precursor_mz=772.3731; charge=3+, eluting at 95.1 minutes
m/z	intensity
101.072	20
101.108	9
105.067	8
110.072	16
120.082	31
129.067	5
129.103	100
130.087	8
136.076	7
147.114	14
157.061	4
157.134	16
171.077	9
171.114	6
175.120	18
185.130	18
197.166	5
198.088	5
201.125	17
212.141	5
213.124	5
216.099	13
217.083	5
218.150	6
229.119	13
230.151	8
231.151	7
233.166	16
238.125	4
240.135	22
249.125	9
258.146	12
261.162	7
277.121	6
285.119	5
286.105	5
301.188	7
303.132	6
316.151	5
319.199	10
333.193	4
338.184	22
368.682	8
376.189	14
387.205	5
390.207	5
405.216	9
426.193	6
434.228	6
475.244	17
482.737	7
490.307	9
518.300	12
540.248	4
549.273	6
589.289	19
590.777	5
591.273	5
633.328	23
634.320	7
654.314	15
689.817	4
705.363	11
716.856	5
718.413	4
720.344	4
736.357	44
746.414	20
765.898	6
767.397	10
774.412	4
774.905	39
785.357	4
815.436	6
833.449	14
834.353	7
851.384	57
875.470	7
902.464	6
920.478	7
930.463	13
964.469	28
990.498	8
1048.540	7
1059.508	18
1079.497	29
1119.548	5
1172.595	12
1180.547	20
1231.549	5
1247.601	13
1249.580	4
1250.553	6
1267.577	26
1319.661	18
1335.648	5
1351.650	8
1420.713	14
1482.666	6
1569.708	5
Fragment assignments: 175.120 (y1+), 338.184 (y2+), 475.244 (y3+), 238.125 (y3++), 589.289 (y4+), 736.357 (y5+), 368.682 (y5++), 851.384 (y6+), 426.193 (y6++), 964.469 (y7+), 482.737 (y7++), 1079.497 (y8+), 540.248 (y8++), 1180.547 (y9+), 590.777 (y9++), 1267.577 (y10+), 1482.666 (y12+), 1569.708 (y13+), 785.357 (y13++), 258.146 (b2+), 405.216 (b3+), 518.300 (b4+), 633.328 (b5+), 746.414 (b6+), 833.449 (b7+), 920.478 (b8+), 1048.540 (b9+), 1351.650 (b12+), 834.353 (y6-NH3+), 1249.580 (y10-H2O+), 1250.553 (y10-NH3+), 240.135 (b2-H2O+), 387.205 (b3-H2O+), 815.436 (b7-H2O+), 902.464 (b8-H2O+), 101.108 (a1+), 230.151 (a2+), 490.307 (a4+), 718.413 (a6+), 198.088 (internal SQ-H2O), 201.125 (internal LS), 216.099 (internal SQ), 217.083 (internal TD), 229.119 (internal ID), 233.166 (internal FI-CO), 249.125 (internal EF-CO), 261.162 (internal FI), 277.121 (internal EF), 285.119 (internal SSQ-H2O), 303.132 (internal SSQ), 316.151 (internal DLS), 376.189 (internal FID), 390.207 (internal EFI), 101.072 (Q immonium), 110.072 (H immonium), 120.082 (F immonium), 136.076 (Y immonium)
Leading candidate: KEFIDLSSQSTDIDFNHYR [confident]
Formula: C102H151N27O35
Calculated monoisotopic mass: 2314.0866 Da
Mass error: +4.7 ppm
Share of listed intensity explained: 60%
Bonds covered: 17 of 18
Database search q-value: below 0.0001
Protein: ATP synthase subunit d, mitochondrial (ATP7, Q59PV8)
Position in protein: 43-61
Precursor neutral mass: 2314.097 Da
Looks chimeric with: AIIGAEDGLGVEC(cam)LK, charge 2, m/z 772.91; its peaks: 147.114 (y1+), 185.130 (b2+), 549.273 (y4+), 705.363 (y6+), 875.470 (y8+), 990.498 (y9+), 1119.548 (y10+), 1247.601 (y12+)

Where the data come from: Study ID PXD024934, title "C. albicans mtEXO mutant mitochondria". The sample was taken from Candida albicans. Sample details: material: isolated mitochondria; extract: FASP trypsin digest. Digested with trypsin. The fragmentation method was HCD, and the measurements were made on LTQ Orbitrap Elite.